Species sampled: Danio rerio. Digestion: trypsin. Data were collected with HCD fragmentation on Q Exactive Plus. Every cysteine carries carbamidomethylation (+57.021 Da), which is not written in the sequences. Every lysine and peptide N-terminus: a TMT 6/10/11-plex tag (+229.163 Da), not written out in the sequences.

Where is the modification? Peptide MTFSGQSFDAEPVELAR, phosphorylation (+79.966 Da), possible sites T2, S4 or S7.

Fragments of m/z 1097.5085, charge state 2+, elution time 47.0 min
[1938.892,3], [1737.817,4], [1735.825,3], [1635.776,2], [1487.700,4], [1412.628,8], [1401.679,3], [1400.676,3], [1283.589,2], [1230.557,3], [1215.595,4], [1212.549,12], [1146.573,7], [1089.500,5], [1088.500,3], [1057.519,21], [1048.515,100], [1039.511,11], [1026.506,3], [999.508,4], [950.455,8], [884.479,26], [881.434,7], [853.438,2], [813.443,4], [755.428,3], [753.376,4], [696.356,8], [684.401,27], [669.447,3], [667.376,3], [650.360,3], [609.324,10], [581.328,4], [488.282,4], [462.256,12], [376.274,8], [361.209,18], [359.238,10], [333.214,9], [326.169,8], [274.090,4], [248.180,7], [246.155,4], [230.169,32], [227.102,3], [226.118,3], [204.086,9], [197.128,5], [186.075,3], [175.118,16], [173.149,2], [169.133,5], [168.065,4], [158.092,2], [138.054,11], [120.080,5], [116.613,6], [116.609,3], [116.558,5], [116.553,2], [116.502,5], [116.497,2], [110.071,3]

The location is S7: MTFSGQS[Phospho]FDAEPVELAR. The assignment to S7 agrees with b4 at 696.356, b5 at 753.376 and b6 at 881.434, while the assignment to S4 does not. Compatible with b2 at 462.256, b3 at 609.324 and b4 at 696.356: S7. Not compatible: T2.

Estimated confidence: 0.99
Assignments: 120.080 = immonium F; 158.092 = y1-NH3; 169.133 = int PV-CO; 175.118 = y1; 197.128 = int PV; 227.102 = int EP; 230.169 = intact tag; 246.155 = y2; 326.169 = int EPV; 333.214 = a1; 359.238 = y3; 361.209 = b1; 462.256 = b2; 488.282 = y4; 581.328 = a3; 609.324 = b3; 667.376 = y6-NH3; 684.401 = y6; 696.356 = b4; 753.376 = b5; 813.443 = y7; 853.438 = a6; 881.434 = b6; 884.479 = y8; 950.455 = b7-H3PO4; 999.508 = y9; 1048.515 = prec-H3PO4^2+; 1088.500 = prec-H2O^2+; 1146.573 = y10; 1212.549 = b9-H3PO4; 1215.595 = y11-H3PO4; 1283.589 = b10-H3PO4; 1400.676 = y13-H3PO4; 1401.679 = y13-H3PO4 isotope; 1412.628 = b11-H3PO4; 1487.700 = y14-H3PO4; 1735.825 = y16-H3PO4